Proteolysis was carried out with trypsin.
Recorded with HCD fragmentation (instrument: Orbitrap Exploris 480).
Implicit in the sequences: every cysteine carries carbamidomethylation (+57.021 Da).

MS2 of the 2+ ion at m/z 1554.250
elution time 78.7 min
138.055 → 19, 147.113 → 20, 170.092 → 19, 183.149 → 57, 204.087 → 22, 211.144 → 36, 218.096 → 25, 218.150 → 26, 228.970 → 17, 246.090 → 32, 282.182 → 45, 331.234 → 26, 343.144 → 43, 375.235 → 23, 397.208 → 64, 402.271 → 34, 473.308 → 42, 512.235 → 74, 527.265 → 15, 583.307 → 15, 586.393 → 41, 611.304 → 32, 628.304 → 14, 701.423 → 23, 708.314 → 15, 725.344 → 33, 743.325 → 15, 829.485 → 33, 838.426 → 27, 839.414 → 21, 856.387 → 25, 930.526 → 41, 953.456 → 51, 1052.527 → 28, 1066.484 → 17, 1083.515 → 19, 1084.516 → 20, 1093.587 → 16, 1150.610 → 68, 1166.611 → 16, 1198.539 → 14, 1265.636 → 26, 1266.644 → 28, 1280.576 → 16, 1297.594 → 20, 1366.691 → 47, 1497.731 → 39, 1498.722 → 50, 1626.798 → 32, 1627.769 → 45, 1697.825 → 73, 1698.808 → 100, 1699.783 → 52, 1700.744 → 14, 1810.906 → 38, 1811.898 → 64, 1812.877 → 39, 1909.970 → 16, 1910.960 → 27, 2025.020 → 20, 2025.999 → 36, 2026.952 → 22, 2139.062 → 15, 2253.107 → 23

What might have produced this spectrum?
NMPLADDVNLDVIAEMTN[+0.9840]GYTGADIAALAK
Conf.: 0.99
Other contenders: none

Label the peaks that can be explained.
512.235 (internal-PLADD), 1697.825 (y17), 1150.610 (y12), 397.208 (internal-PLAD), 1811.898 (y18 isotope), 183.149 (internal-PL-CO), 1498.722 (y15 isotope), 1366.691 (y14), 282.182 (internal-PLA), 343.144 (b3), 473.308 (y5), 930.526 (y10), 586.393 (y6), 1497.731 (y15), 1810.906 (y18), 211.144 (internal-PL), 402.271 (y4), 829.485 (y9), 611.304 (internal-PLADDV), 246.090 (b2), 1266.644 (y13 isotope), 1910.960 (y19 isotope), 1265.636 (y13), 218.150 (y2), 331.234 (y3), 856.387 (b8), 218.096 (a2), 701.423 (y7), 1084.516 (b10 isotope), 1297.594 (b12), 147.113 (y1), 1083.515 (b10), 1066.484 (b10-NH3), 1280.576 (b12-NH3), 1909.970 (y19), 1093.587 (y11), 527.265 (b5), 1198.539 (b11)

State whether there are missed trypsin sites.
Count: 0.

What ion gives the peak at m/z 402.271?
That peak, m/z 402.271, is y4: the last 4 residues (ALAK), charge 1+.

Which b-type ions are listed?
b2, b3, b5, b8, b10, b11 and b12.

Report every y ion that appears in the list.
y1, y2, y3, y4, y5, y6, y7, y9, y10, y11, y12, y13, y14, y15, y17, y18 and y19.